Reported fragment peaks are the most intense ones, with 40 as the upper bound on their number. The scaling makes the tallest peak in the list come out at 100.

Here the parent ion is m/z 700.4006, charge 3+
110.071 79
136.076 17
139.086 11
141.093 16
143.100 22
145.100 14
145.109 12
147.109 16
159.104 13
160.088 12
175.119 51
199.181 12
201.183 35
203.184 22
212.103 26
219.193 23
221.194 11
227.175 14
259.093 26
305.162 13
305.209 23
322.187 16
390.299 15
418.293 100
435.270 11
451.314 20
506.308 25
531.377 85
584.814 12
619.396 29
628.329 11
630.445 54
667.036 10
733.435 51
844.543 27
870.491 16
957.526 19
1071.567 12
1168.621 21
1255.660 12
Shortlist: {"(+304.21)-LLVVDSPNSHNLAIFR": "very high"}
Elemental formula: C88[13C]7H155N26[15N]O26; Error: -2.0 ppm; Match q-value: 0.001; Protein's organism: Microcystis aeruginosa; Stretches of unproven order: V4-D5
What each peak is: 175.119 = y1 +R; 322.187 = y2 +F; 435.270 = y3 +I; 506.308 = y4 +A; 619.396 = y5 +L; 733.435 = y6 +N; 870.491 = y7 +H; 957.526 = y8 +S; 1071.567 = y9 +N; 1168.621 = y10 +P; 584.814 = y10(2+); 1255.660 = y11 +S; 628.329 = y11(2+); 418.293 = b1 +(+304.21)-L; 531.377 = b2 +L; 630.445 = b3 +V; 844.543 = b5 +VD; 305.162 = y2-NH3; 390.299 = a1; 212.103 = int PN; 110.071 = immonium H

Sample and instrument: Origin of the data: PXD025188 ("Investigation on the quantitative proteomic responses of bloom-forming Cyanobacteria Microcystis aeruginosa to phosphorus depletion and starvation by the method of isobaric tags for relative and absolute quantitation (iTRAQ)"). Species: Microcystis aeruginosa. Sample conditions: strain: FACHB-905; material: cells; medium: BG-11 with varied phosphorus; time: 7 days; mixed conditions: phosphorus 5.4 mg/L (2 replicates), 0.054 mg/L (3 replicates), 0 mg/L (3 replicates); fraction: SCX fraction 10. Enzyme: trypsin. Spectra were recorded on Q Exactive HF using HCD fragmentation.